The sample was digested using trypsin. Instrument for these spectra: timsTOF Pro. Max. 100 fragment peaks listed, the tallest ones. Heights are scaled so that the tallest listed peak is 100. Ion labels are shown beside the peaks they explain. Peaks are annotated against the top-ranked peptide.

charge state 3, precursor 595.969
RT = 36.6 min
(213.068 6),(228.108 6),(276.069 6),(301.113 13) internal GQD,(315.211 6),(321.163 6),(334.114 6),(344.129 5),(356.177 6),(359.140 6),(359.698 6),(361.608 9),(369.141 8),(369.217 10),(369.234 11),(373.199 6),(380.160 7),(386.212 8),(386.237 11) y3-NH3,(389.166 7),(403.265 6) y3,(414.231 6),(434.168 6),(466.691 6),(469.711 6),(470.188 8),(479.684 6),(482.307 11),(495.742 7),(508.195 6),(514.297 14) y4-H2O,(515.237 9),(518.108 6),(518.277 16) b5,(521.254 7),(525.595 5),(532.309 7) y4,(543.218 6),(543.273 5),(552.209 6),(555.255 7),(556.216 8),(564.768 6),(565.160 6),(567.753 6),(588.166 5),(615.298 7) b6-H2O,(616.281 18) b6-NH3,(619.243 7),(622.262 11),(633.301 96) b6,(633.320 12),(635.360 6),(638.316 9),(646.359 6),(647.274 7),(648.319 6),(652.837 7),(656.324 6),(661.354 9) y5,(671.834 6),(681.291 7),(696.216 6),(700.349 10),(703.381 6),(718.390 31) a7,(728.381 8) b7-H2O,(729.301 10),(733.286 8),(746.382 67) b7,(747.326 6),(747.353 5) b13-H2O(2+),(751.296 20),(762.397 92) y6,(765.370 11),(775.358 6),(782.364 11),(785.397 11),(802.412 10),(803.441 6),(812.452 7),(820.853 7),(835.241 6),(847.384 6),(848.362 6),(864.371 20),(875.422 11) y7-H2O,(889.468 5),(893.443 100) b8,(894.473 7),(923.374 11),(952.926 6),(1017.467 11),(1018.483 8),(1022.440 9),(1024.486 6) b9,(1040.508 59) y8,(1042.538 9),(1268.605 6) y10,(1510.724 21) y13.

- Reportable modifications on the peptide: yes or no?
  None.

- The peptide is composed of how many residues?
  Residue count: 15.

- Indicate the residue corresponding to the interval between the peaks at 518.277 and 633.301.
  Difference 115.024, in line with aspartate (D) (residue mass 115.027).

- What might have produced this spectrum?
  - KFGGQDIFMTEEQKK	0.99